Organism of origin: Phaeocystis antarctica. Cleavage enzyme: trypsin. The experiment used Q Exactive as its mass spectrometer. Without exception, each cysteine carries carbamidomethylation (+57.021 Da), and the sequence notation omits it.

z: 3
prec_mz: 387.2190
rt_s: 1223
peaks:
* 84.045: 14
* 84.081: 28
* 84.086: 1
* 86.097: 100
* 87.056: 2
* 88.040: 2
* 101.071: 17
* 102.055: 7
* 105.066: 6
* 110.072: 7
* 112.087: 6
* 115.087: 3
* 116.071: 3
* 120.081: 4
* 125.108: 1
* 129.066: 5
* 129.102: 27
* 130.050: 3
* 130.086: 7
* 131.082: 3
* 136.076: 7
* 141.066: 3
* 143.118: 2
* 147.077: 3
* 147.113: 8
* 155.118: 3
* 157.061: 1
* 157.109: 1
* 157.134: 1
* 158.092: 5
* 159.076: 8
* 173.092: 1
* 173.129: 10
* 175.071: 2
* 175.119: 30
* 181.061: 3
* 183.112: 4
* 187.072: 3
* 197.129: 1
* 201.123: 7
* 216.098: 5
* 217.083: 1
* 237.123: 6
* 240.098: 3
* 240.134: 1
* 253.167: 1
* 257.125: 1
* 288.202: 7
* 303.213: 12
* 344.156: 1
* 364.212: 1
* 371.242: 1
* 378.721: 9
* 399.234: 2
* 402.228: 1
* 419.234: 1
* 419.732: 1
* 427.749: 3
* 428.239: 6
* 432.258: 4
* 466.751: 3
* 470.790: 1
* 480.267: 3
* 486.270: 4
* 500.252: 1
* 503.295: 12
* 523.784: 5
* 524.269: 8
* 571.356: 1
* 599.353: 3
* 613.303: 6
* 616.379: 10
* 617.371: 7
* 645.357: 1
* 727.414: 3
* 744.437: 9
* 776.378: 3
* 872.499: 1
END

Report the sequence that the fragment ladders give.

With m/z 387.2190 and charge 3+, the precursor has a neutral mass of 1158.635 Da.

y series, read from the C-terminus, starting from water plus a proton (19.018):
y1 175.119: +156.101 = R
y2 303.213: +128.094 = K
y3 432.258: +129.045 = E
y4 503.295: +71.037 = A
y5 616.379: +113.084 = L/I
y6 744.437: +128.058 = Q
y7 872.499: +128.062 = Q
From the last y ion to the intact peptide (MH+): 287.14 = possibly M + R, or T + W (order not shown)

Together the steps give [287.14]QQLAEKR, with each open stretch written as its mass. L stands for leucine or isoleucine, which have the same mass.

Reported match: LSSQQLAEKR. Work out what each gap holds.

Gap 287.14 -> LSS (287.148)
Calculated mass 1158.636 Da; observed 1158.635 Da.

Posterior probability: 99%
Annotation: 86.097 -> immonium L/I, 175.119 -> y1, 84.081 -> immonium K-NH3, 101.071 -> immonium Q, 84.045 -> immonium E-H2O, 503.295 -> y4, 303.213 -> y2, 616.379 -> y5, 173.129 -> a2, 744.437 -> y6, 201.123 -> b2, 102.055 -> immonium E, 112.087 -> immonium R-NH3, 428.239 -> y7-NH3++, 523.784 -> y9++, 158.092 -> y1-NH3, 216.098 -> SQ internal, 486.270 -> y4-NH3, 183.112 -> b2-H2O, 432.258 -> y3, 427.749 -> y7-H2O++, 599.353 -> y5-NH3, 147.077 -> SS-CO internal, 480.267 -> y8++, 727.414 -> y6-NH3, 175.071 -> SS internal, 257.125 -> QQ internal, 157.109 -> y1-H2O, 364.212 -> y6-NH3++, 872.499 -> y7, 157.061 -> SS-H2O internal, 344.156 -> SQQ internal